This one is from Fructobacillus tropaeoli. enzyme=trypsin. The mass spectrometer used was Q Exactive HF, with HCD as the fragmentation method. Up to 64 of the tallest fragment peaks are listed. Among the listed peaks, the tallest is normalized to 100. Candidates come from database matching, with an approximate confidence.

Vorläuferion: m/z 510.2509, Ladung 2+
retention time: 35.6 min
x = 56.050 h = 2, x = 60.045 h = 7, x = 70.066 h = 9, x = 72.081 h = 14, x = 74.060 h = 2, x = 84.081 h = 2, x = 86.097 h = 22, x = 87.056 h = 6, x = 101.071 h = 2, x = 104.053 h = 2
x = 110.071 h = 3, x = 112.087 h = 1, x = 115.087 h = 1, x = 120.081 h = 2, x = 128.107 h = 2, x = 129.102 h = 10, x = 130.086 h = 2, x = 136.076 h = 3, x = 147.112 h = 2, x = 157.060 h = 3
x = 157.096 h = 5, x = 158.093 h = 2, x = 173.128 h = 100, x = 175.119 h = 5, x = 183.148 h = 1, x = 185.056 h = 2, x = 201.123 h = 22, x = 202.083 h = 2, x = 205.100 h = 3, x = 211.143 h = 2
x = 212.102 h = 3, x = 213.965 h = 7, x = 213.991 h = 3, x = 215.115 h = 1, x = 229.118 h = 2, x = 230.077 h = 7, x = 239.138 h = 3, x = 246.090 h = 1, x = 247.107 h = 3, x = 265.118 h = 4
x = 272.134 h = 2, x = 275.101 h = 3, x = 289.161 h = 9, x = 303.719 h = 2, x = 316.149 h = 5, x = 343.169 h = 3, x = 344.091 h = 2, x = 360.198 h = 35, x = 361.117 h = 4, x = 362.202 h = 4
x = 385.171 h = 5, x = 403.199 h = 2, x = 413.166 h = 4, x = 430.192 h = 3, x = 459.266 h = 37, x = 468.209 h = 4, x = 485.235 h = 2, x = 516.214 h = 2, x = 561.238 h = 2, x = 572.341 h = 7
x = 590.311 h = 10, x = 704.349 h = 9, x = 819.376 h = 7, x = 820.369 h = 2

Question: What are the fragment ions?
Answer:
175.119: y(1)
289.161: y(3)
360.198: y(4)
459.266: y(5)
590.311: y(6)
704.349: y(7)
819.376: y(8)
201.123: b(2)
316.149: b(3)
430.192: b(4)
561.238: b(5)
158.093: y(1)-NH3
215.115: y(2)-NH3
272.134: y(3)-NH3
343.169: y(4)-NH3
413.166: b(4)-NH3
60.045: a(1)
173.128: a(2)
202.083: internal DN-CO
229.118: internal LD
230.077: internal DN
246.090: internal NM
361.117: internal DNM
72.081: Imm-V
86.097: Imm-L/I
87.056: Imm-N
104.053: Imm-M
112.087: Imm-R-NH3

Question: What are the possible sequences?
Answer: SLDNMVAGGR, 99%

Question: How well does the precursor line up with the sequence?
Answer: The theoretical value, m/z 510.2506, yields a relative error of +0.7 ppm.

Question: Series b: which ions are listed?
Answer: b2, b3, b4 and b5.